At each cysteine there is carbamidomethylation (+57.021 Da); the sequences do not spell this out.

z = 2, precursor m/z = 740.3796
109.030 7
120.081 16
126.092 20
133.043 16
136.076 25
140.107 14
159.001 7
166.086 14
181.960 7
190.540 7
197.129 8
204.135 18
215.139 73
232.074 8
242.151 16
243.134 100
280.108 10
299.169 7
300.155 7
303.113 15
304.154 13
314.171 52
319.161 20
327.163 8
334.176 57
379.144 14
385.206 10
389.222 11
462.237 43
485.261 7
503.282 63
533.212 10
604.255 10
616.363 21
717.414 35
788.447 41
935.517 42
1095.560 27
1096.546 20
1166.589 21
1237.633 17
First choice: IEAACFATIK[+56.0262]DGK
Reliability: strong, 90%
Calculated mass: 1478.7439 Da; Precursor mass error: +0.5 ppm; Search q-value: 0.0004; From protein: Isocitrate dehydrogenase [NAD] subunit alpha, mitochondrial (Idh3a, Q9D6R2); Species: Mus musculus; Measured neutral mass: 1478.745 Da
Identified fragments:
- 120.081: immonium F
- 133.043: immonium C(cam)
- 204.135: y2
- 215.139: a2
- 232.074: internal AC
- 243.134: b2
- 300.155: internal K[+56.0262]D
- 303.113: internal AAC
- 314.171: b3
- 319.161: y3
- 379.144: internal ACF
- 385.206: b4
- 503.282: y4
- 616.363: y5
- 717.414: y6
- 788.447: y7
- 935.517: y8
- 1095.560: y9
- 1166.589: y10
- 1237.633: y11

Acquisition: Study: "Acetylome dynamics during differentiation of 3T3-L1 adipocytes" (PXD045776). Taxonomy: Mus musculus. Recorded for this sample: strain: 3T3-L1; material: differentiating adipocyte cells; extract: acetyl-lysine peptide immunoaffinity enrichment. Proteolytic enzyme: trypsin. Analysis was carried out on Q Exactive HF.